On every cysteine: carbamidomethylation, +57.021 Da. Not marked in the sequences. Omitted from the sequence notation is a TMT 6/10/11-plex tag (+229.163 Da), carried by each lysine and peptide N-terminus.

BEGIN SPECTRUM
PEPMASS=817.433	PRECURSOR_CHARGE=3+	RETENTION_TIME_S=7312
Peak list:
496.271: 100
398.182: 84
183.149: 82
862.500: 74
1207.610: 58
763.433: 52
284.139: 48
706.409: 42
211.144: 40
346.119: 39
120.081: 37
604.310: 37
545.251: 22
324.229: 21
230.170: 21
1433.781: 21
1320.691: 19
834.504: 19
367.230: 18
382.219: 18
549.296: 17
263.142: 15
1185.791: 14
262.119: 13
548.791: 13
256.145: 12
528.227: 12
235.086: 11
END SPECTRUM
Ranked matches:
1. HEPIGVCGQIIPWNFPLLM: 0.99
Mods: only the fixed ones
Matched intensity: 93%
Bonds covered: 9 of 18
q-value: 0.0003
Cleavage: one end was not made by the enzyme
Peaks accounted for: imm(F) = 120.081, int. PI-CO = 183.149, int. PI = 211.144, tag ion = 230.170, int. PW-CO = 256.145, int. NF = 262.119, y2 = 263.142, int. PW = 284.139, int. IIP = 324.229, int. CGQ = 346.119, b1 = 367.230, b5++ = 382.219, int. PWN = 398.182, b2 = 496.271, int. PWNF = 545.251, b9++ = 604.310, b4 = 706.409, b5 = 763.433, a6 = 834.504, b6 = 862.500, b9 = 1207.610, b10 = 1320.691, b11 = 1433.781

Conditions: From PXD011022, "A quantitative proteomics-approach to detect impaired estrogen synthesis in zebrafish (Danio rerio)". Species of origin: Danio rerio. Recorded for this sample: material: liver; time: 21 days exposure. The digestion used trypsin. Note that the instrument was Q Exactive.